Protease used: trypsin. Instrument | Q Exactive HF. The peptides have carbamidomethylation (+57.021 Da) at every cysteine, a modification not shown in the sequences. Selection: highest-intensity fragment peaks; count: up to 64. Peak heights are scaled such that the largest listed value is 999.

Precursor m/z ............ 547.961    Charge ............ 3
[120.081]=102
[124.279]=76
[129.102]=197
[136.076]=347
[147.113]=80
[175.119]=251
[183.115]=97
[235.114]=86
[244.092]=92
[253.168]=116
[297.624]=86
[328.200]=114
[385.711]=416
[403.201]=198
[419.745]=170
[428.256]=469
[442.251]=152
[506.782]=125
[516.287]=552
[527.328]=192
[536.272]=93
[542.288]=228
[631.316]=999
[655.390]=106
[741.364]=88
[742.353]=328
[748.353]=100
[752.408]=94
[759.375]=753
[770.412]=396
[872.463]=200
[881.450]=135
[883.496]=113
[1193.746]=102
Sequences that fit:
- LREKQDLQDLNNR (confident)
Chemical formula: C67H116N24O24
Bonds covered: 8 of 12
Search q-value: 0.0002
Matched peaks: 175.119 is y1 | 244.092 is internal QD | 253.168 is b2-17 | 328.200 is b5(2+) | 385.711 is b6(2+) | 403.201 is y3 | 442.251 is b7(2+) | 516.287 is y4 | 527.328 is b4 | 542.288 is p-17(3+) | 631.316 is y5 | 655.390 is b5 | 741.364 is y6-18 | 742.353 is y6-17 | 752.408 is b6-18 | 759.375 is y6 | 770.412 is b6 | 872.463 is y7 | 883.496 is b7